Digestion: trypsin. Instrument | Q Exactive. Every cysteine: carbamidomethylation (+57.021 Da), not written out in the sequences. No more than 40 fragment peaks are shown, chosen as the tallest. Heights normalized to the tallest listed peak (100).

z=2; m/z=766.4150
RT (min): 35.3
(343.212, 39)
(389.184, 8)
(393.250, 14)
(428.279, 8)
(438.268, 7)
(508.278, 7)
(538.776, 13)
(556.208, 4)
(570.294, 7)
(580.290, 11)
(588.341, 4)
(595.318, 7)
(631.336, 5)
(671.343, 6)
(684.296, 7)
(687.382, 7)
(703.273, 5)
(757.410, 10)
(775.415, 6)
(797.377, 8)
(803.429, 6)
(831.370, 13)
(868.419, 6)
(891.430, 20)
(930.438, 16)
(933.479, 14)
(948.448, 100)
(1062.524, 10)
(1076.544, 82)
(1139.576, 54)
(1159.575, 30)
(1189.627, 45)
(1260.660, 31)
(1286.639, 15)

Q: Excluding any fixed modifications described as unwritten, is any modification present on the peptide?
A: None to report.

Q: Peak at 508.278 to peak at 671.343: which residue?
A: The interval measures 163.065 and matches tyrosine (Y), residue mass 163.063.

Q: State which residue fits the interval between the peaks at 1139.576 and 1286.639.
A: Spacing 147.063 -> phenylalanine (F), residue mass 147.068.

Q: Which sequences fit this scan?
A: GTLALKGGYYDFVK
Probability correct: 99%

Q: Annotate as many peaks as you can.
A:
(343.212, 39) unassigned
(389.184, 8) unassigned
(393.250, 14) y(3)
(428.279, 8) unassigned
(438.268, 7) b(5)-H2O
(508.278, 7) y(4)
(538.776, 13) y(9)^2+
(556.208, 4) unassigned
(570.294, 7) b(11)^2+
(580.290, 11) unassigned
(588.341, 4) unassigned
(595.318, 7) y(10)^2+
(631.336, 5) unassigned
(671.343, 6) y(5)
(684.296, 7) unassigned
(687.382, 7) y(12)^2+
(703.273, 5) unassigned
(757.410, 10) prec-H2O^2+
(775.415, 6) unassigned
(797.377, 8) unassigned
(803.429, 6) unassigned
(831.370, 13) unassigned
(868.419, 6) unassigned
(891.430, 20) y(7)
(930.438, 16) y(8)-H2O
(933.479, 14) unassigned
(948.448, 100) y(8)
(1062.524, 10) unassigned
(1076.544, 82) y(9)
(1139.576, 54) b(11)
(1159.575, 30) unassigned
(1189.627, 45) y(10)
(1260.660, 31) y(11)
(1286.639, 15) b(12)

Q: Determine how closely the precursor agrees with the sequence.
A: Calculation gives m/z 766.4114, hence an error of +4.7 ppm.

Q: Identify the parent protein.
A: Beta carbonic anhydrase 1, chloroplastic (BCA1, P27140), residues 305 to 318; number of other genes with the same peptide: 2.